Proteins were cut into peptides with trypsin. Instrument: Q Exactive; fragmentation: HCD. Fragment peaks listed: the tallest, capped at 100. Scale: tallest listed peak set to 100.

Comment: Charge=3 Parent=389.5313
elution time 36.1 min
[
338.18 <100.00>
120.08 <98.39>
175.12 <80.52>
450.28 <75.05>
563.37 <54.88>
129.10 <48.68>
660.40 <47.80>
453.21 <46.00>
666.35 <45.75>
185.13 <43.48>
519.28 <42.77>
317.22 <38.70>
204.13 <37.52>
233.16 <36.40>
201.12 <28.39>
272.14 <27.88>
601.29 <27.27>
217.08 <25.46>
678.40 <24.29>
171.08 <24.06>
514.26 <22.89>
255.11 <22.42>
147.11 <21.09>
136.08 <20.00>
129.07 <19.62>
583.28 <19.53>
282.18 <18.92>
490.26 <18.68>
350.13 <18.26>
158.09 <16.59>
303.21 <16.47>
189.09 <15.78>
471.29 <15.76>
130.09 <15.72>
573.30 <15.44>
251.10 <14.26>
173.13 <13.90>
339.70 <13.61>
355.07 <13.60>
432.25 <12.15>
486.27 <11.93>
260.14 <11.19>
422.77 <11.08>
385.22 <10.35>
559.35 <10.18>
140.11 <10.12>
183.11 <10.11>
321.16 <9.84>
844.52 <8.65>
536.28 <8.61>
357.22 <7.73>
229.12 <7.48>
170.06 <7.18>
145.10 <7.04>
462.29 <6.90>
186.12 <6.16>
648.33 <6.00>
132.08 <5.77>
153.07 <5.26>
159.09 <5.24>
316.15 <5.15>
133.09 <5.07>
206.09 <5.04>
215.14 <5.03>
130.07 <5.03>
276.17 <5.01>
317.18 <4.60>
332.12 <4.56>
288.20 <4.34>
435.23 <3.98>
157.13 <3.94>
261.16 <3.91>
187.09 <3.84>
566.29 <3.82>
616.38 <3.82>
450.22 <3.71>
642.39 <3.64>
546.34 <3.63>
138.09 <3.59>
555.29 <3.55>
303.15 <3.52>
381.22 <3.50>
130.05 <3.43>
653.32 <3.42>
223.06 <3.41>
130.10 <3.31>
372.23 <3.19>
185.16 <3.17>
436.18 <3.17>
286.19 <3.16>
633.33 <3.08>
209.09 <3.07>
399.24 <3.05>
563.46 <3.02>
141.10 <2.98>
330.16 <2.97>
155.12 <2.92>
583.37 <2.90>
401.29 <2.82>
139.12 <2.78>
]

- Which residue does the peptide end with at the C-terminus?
  It is arginine (R).

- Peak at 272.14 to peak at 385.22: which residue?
  The gap comes to 113.08. The residue that fits is leucine or isoleucine (L/I), residue mass 113.08.

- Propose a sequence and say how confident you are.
  DRIESIDYR
How sure: high, 99%

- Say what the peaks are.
  imm(Y) (136.08); y1-NH3 (158.09); y1 (175.12); b2-NH3 (255.11); b2 (272.14); SID internal (316.15); y2-NH3 (321.16); IES internal (330.16); y2 (338.18); a3 (357.22); b3 (385.22); RIE internal (399.24); y3-NH3 (436.18); y3 (453.21); a4 (486.27); b4 (514.26); y4 (566.29); a5 (573.30); b5-H2O (583.28); b5 (601.29); y5 (653.32)

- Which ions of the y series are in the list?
  y1, y2, y3, y4 and y5.

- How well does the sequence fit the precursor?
  The calculated value is m/z 389.5315, and the resulting error is -0.6 ppm.

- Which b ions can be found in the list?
  b2, b3, b4 and b5.

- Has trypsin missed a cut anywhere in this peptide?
  Yes: after R2 (1 in all).